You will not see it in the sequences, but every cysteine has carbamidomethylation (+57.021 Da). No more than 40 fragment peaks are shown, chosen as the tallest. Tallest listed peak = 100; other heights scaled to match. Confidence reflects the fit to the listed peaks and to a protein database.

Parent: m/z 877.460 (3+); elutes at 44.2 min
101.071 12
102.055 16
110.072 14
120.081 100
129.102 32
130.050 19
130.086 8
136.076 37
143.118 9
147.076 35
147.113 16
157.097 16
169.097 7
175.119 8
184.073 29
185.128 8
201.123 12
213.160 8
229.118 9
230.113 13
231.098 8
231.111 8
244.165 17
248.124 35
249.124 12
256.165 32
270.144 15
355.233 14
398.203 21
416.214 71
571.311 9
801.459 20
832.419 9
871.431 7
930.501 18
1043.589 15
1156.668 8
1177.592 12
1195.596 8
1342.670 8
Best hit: [+43.0058]-IVVQGEPGDEFFIILEGSAAVLQR (90%)
Mods: carbamylation on the N-terminus
Molecular formula: C119H188N30O37
Taxon: Homo sapiens
Precursor neutral mass: 2629.358 Da
Order not shown by the fragments: Q4-I13, G17-Q23
Peak labels: imm F 120.081, b2+ 256.165, a1+ 129.102, y8+ 801.459, y9+ 930.501, imm E 102.055, b1+ 157.097, y10+ 1043.589, b3+ 355.233, SAA internal 230.113, imm Q 101.071, y11+ 1156.668, y1+ 175.119

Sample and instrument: Derived from Homo sapiens. The sample was digested using trypsin. Fragmented by HCD.